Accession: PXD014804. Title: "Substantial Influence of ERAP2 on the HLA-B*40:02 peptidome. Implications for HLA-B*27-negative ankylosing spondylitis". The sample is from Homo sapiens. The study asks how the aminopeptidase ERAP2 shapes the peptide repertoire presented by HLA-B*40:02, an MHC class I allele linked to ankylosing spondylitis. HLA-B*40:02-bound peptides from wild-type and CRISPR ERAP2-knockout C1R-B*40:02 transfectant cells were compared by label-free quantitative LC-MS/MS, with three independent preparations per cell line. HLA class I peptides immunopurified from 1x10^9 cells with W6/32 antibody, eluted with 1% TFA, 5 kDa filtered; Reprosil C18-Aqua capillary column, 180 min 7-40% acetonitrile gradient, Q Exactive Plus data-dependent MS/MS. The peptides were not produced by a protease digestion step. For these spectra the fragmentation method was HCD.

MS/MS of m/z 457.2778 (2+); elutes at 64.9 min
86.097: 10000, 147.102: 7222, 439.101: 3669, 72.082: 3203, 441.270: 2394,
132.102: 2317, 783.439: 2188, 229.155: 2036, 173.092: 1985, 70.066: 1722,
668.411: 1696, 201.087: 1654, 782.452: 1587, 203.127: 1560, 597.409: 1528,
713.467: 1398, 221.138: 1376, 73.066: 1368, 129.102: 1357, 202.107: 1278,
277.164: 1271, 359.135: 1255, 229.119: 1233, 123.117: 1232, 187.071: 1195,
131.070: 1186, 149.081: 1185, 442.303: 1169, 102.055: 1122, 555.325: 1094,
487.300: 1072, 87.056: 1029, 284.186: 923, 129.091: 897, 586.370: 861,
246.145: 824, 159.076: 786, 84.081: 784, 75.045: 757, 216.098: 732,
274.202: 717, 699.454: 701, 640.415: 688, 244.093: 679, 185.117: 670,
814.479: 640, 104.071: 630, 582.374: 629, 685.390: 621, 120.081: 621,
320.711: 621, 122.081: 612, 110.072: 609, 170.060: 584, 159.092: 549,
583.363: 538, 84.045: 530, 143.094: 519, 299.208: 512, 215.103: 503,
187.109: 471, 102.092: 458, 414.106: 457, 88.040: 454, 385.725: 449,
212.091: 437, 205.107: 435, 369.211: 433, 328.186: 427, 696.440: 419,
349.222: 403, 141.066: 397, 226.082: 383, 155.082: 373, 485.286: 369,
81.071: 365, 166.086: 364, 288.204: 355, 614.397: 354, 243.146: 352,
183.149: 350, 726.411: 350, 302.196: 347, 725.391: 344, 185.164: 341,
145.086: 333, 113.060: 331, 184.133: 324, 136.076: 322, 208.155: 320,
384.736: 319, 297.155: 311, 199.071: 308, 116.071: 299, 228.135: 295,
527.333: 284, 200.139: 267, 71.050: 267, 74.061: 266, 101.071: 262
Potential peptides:
1. VEVRAINL: 0.70
2. VDLVQARL: 0.15
3. AEVRVINL: 0.10
Neutral mass: 912.541 Da
Peak assignments for the first candidate:
y1 132.10
y2 246.15
y5 586.37
y7 814.48
b2 229.12
b3 328.19
b5 555.33
b6 668.41
b7 782.45
y2-H2O 228.14
a5 527.33
a6 640.42
immonium V 72.08
immonium E-H2O 84.05
immonium L/I 86.10
immonium N 87.06
immonium E 102.06